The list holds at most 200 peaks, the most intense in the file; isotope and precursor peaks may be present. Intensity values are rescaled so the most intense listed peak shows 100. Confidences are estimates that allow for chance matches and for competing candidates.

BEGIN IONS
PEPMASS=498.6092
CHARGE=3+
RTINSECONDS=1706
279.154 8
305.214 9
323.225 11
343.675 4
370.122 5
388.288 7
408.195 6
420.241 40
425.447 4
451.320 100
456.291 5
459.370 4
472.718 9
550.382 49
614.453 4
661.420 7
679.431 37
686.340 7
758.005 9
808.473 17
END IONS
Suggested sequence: [TMTpro]-N[Deamidated]HEEEVK[TMTpro] (very strong)
PTMs: a TMTpro tag on the N-terminus, deamidation on N1 and a TMTpro tag on K7
Molecular formula: C52[13C]14H106N12[15N]4O22
Monoisotopic mass: 1492.8019 Da
Error: +2.6 ppm
Intensity explained: 72%
Cleavages seen: 6 of 6
Protein match: Keratin, type I cytoskeletal 18 (KRT18, P05783)
Position in protein: 216-222
Taxon: Homo sapiens
Precursor neutral mass: 1492.806 Da
Order not shown by the fragments: none
Peak identities: [(451.320, "y1"), (679.431, "y3"), (808.473, "y4"), (420.241, "b1"), (279.154, "b2++"), (686.340, "b3"), (343.675, "b3++"), (408.195, "b4++"), (472.718, "b5++"), (661.420, "y3-H2O"), (305.214, "cleaved tag")]

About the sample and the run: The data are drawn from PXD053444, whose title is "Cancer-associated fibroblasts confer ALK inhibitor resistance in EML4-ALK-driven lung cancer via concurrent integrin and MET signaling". Material from Homo sapiens was analysed. Experimental condition: run type: fraction series; extract: whole proteome (no phospho-enrichment); tmt channels: vehicle (DMSO) or ALK inhibitor (AL1), monoculture or coculture with fibroblasts, 4 replicates each; fraction: 01. The proteins underwent trypsin digestion. MS/MS acquired on Q Exactive.